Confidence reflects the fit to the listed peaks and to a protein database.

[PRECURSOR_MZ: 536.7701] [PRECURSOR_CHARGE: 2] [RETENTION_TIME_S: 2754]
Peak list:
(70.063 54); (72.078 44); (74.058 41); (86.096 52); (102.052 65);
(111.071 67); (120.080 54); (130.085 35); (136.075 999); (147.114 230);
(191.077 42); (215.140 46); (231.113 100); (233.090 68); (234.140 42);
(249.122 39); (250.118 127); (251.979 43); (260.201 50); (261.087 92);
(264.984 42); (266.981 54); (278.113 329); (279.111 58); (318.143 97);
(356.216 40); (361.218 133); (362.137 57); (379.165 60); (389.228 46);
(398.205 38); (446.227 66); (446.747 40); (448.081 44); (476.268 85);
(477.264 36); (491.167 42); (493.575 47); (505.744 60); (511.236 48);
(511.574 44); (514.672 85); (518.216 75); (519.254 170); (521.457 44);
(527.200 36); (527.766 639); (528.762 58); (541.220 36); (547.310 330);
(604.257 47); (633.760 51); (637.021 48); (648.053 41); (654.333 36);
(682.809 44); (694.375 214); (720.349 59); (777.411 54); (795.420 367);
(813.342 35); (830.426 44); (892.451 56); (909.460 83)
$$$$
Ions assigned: 147.114 y1, 260.201 y2, 476.268 y4, 547.310 y5, 694.375 y6, 795.420 y7, 909.460 y8, 278.113 b2, 379.165 b3, 813.342 b7, 130.085 y1-NH3, 777.411 y7-H2O, 892.451 y8-NH3, 446.227 y8-H2O++, 261.087 b2-NH3, 362.137 b3-NH3, 250.118 a2, 527.766 precursor-H2O++, 231.113 internal-TF-H2O, 249.122 internal-TF, 86.096 immonium L/I, 120.080 immonium F, 136.075 immonium Y
Interpretation: YNTFASELK - 99%
Modifications: none
Theoretical neutral mass: 1071.5237 Da
Precursor mass error: +1.8 ppm
Bonds covered: 7 of 8
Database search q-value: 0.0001
Source protein: A-type ATP synthase subunit I (atpI, I3R1C6)
Position in protein: 289-297
Species: Haloferax mediterranei
Order not fixed by the main ion series: S6-E7

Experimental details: Sample origin: Haloferax mediterranei ATCC 33500. Conditions of this sample: strain: R-4 (ATCC 33500); material: membrane fraction (detergent micelles); genotype: wild type; treatment: anaerobic with 50 mM nitrate (denitrifying); time: 6 days anaerobic incubation; medium: 20% salt water with 0.5% yeast extract; extract: Triton X-100 solubilised membrane proteins; method: reversed-phase peptide LC, positive ESI QTOF, Auto MS/MS. Digestion protease: trypsin. These are CID spectra.